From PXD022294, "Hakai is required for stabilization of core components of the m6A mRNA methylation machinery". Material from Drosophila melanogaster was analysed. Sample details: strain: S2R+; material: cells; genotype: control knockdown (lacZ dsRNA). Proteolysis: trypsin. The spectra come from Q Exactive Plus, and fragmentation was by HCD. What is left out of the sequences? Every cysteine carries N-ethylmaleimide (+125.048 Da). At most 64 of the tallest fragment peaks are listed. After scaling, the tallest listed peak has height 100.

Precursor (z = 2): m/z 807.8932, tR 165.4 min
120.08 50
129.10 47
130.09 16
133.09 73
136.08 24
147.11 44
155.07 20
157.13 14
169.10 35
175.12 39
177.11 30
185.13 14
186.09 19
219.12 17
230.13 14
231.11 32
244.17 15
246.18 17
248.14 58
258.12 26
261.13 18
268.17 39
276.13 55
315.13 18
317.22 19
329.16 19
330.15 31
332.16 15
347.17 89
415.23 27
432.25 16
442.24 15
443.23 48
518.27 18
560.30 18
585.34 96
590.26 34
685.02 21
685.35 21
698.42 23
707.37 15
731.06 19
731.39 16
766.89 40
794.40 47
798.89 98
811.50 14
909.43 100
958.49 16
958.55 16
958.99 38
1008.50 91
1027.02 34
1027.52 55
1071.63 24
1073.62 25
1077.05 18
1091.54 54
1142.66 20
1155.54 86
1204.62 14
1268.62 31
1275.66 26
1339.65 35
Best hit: QFAIM(+15.99)VDSFQDAVK
Probability correct: 99%
Not ruled out: none in contention
Mods: oxidation on M5
Elemental formula: C72H111N17O23S
Precursor mass error: -2.5 ppm
Matched intensity: 59%
Cleavages seen: 12 of 13
From protein: LD29171p (Sec71, Q9VJW1)
Protein positions: 1172-1185
Taxon: Drosophila melanogaster
Order not fixed by the main ion series: Q1-F2
Annotated peaks:
mz,ion
120.08,imm F
129.10,y1-H2O
130.09,y1-NH3
147.11,y1
157.13,internal AI-CO
185.13,internal AI
246.18,y2
248.14,a2
258.12,b2-H2O
261.13,internal IM(+15.99)
276.13,b2
315.13,internal QDA
317.22,y3
329.16,b3-H2O
330.15,b3-NH3
332.16,internal AIM(+15.99)
347.17,b3
432.25,y4
442.24,b4-H2O
443.23,b4-NH3
560.30,y5
590.26,b5-NH3
707.37,y6
794.40,y7
798.89,precursor-H2O^2
909.43,y8
1008.50,y9
1091.54,y10-CH4SO
1155.54,y10
1204.62,y11-CH4SO
1268.62,y11
1275.66,y12-CH4SO
1339.65,y12